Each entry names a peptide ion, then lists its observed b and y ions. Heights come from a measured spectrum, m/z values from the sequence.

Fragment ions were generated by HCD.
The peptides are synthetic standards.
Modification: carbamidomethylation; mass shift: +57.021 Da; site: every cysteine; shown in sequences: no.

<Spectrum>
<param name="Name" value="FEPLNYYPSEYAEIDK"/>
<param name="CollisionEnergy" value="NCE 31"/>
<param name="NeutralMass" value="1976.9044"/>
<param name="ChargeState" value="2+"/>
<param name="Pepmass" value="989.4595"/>
<peak_mz>147.11 262.14 277.12 374.17 375.22 487.26 504.27 526.25 575.30 601.30 607.78 738.37 764.36 851.40 867.41 927.42 954.44 1051.49 1214.56 1377.62 1474.65 1491.66 1604.75 1701.80</peak_mz>
<RelativeIntensity>50 120 210 60 80 30 110 30 130 20 20 130 40 40 50 10 70 999 380 150 20 150 30 30</RelativeIntensity>
<assignment>"y1" "y2" "b2" "b3" "y3" "b4" "y4" "y9^2" "y5" "b5" "y10^2" "y6" "b6" "y14^2" "y7" "b7" "y8" "y9" "y10" "y11" "b12" "y12" "y13" "y14"</assignment>
</Spectrum>

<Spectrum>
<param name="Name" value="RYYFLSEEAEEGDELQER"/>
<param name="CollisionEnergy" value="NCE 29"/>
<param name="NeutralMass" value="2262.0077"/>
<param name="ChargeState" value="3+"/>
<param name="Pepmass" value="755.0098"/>
<peak_mz>175.12 304.16 432.22 483.24 544.76 545.30 630.30 674.35 743.39 789.37 830.42 846.40 959.46 975.44 1088.50 1104.48 1159.54 1175.52 1288.58</peak_mz>
<RelativeIntensity>130 200 300 60 180 180 220 210 480 280 240 999 450 529 539 300 280 150 230</RelativeIntensity>
<assignment>"y1" "y2" "y3" "b3" "b8^2" "y4" "b4" "y5" "b5" "y6" "b6" "y7" "b7" "y8" "b8" "y9" "b9" "y10" "b10"</assignment>
</Spectrum>

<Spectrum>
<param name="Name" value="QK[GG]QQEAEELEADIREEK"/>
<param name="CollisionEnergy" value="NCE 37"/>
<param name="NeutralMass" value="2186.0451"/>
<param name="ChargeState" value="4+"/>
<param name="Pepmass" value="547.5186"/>
<peak_mz>147.11 250.13 276.16 314.16 337.70 371.20 430.73 495.25 499.26 551.79 561.30 616.31 674.38 680.83 716.35 789.41 860.45 956.44 989.49 1102.57 1231.62</peak_mz>
<RelativeIntensity>270 80 110 60 310 120 190 250 210 320 180 170 999 70 90 519 869 80 839 300 140</RelativeIntensity>
<assignment>"y1" "b3^2" "y2" "b4^2" "y5^2" "b2" "y7^2" "y8^2" "b3" "y9^2" "y4" "y10^2" "y5" "y11^2" "y12^2" "y6" "y7" "b7" "y8" "y9" "y10"</assignment>
</Spectrum>

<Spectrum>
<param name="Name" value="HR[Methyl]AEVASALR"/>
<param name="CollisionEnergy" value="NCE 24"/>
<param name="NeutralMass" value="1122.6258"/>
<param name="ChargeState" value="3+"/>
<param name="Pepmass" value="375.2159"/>
<peak_mz>154.60 175.12 190.11 223.64 254.63 259.16 288.20 304.17 308.18 339.69 359.24 379.22 383.20 418.72 446.27 493.79 508.26 517.31 607.33 616.38 678.37 745.42 765.40 816.46 836.44</peak_mz>
<RelativeIntensity>70 120 30 60 649 30 120 569 20 420 260 10 110 40 999 160 440 749 280 120 90 20 10 40 40</RelativeIntensity>
<assignment>"b2^2" "y1" "b3^2" "y4^2" "b4^2" "y5^2" "y2" "b5^2" "b2" "b6^2" "y3" "b3" "b7^2" "b8^2" "y4" "y9^2" "b4" "y5" "b5" "y6" "b6" "y7" "b7" "y8" "b8"</assignment>
</Spectrum>

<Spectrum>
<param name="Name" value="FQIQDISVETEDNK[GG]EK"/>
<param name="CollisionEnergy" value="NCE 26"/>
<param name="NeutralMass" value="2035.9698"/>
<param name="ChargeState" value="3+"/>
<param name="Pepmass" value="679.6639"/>
<peak_mz>147.11 276.13 374.19 389.22 438.71 489.23 517.28 518.29 553.75 603.29 646.80 703.34 745.39 747.36 760.86 824.89 832.42 876.41 881.43 931.49 945.46 945.94 977.45 1060.53 1106.50 1205.56 1292.60 1405.68 1520.71</peak_mz>
<RelativeIntensity>80 999 10 160 30 200 70 90 80 70 110 70 160 420 120 330 190 400 739 80 30 40 769 70 649 140 300 50 70</RelativeIntensity>
<assignment>"y1" "b2" "y5^2" "b3" "y6^2" "y7^2" "b4" "y3" "y8^2" "y9^2" "y10^2" "y11^2" "b6" "y5" "y12^2" "y13^2" "b7" "y6" "y14^2" "b8" "y15^2" "b15^2" "y7" "b9" "y8" "y9" "y10" "y11" "y12"</assignment>
</Spectrum>

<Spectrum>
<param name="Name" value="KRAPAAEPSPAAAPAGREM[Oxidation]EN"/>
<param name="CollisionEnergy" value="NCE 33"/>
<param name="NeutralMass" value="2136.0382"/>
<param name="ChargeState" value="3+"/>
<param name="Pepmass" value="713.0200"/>
<peak_mz>133.06 285.20 362.71 411.24 454.75 460.20 495.72 503.28 524.33 538.80 574.31 595.37 609.83 615.28 724.41 751.30 821.46 822.34 908.49 919.39 990.43 1061.47 1076.58 1132.51 1147.62 1218.66 1229.56</peak_mz>
<RelativeIntensity>110 20 80 150 200 450 30 90 50 320 290 130 200 110 569 90 50 110 260 999 180 160 40 70 50 80 80</RelativeIntensity>
<assignment>"y1" "b2" "b7^2" "b8^2" "b9^2" "y8^2" "y9^2" "b10^2" "b5" "b11^2" "b12^2" "b6" "b13^2" "y12^2" "b7" "y6" "b8" "y7" "b9" "y8" "y9" "y10" "b11" "y11" "b12" "b13" "y12"</assignment>
</Spectrum>

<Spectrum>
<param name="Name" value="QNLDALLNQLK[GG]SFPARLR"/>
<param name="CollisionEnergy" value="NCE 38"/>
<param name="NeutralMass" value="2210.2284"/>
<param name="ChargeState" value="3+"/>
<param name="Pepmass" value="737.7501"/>
<peak_mz>175.12 243.11 288.20 306.70 356.19 423.75 542.26 544.82 601.36 612.39 665.39 722.41 759.46 768.43 778.95 835.50 846.49 871.02 928.53 985.07 1042.09 1088.63 1201.72 1329.78</peak_mz>
<RelativeIntensity>490 500 100 40 230 30 40 130 120 170 150 699 90 30 999 599 180 969 739 340 100 70 50 30</RelativeIntensity>
<assignment>"y1" "b2" "y2" "y5^2" "b3" "y7^2" "b5" "y8^2" "y9^2" "y5" "y10^2" "y11^2" "y6" "b7" "y12^2" "y13^2" "y7" "y14^2" "y15^2" "y16^2" "y17^2" "y8" "y9" "y10"</assignment>
</Spectrum>

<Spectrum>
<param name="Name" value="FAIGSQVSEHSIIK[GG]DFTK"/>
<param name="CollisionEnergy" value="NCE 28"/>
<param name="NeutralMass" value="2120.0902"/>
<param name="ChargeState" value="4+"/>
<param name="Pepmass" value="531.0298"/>
<peak_mz>147.11 219.11 248.16 332.20 376.70 395.23 433.24 476.25 510.26 578.30 597.31 601.83 604.31 635.00 658.68 666.35 703.38 709.87 752.39 759.40 823.43 865.48 866.95 895.46 1065.59</peak_mz>
<RelativeIntensity>200 659 90 100 50 80 30 40 190 60 150 210 230 360 60 70 70 999 390 759 100 190 180 849 80</RelativeIntensity>
<assignment>"y1" "b2" "y2" "b3" "y5^2" "y3" "y6^2" "b5" "y4" "y14^3" "y15^3" "y9^2" "b6" "y16^3" "y17^3" "y10^2" "b7" "y11^2" "y5" "y12^2" "y13^2" "y6" "y14^2" "y15^2" "y8"</assignment>
</Spectrum>

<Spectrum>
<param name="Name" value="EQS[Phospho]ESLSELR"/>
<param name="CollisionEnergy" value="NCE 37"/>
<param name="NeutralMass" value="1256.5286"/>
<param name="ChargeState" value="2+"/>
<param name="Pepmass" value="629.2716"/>
<peak_mz>175.12 258.11 288.20 417.25 504.28 617.36 704.39 833.44 1000.43</peak_mz>
<RelativeIntensity>330 60 589 230 999 609 919 240 30</RelativeIntensity>
<assignment>"y1" "b2" "y2" "y3" "y4" "y5" "y6" "y7" "y8"</assignment>
</Spectrum>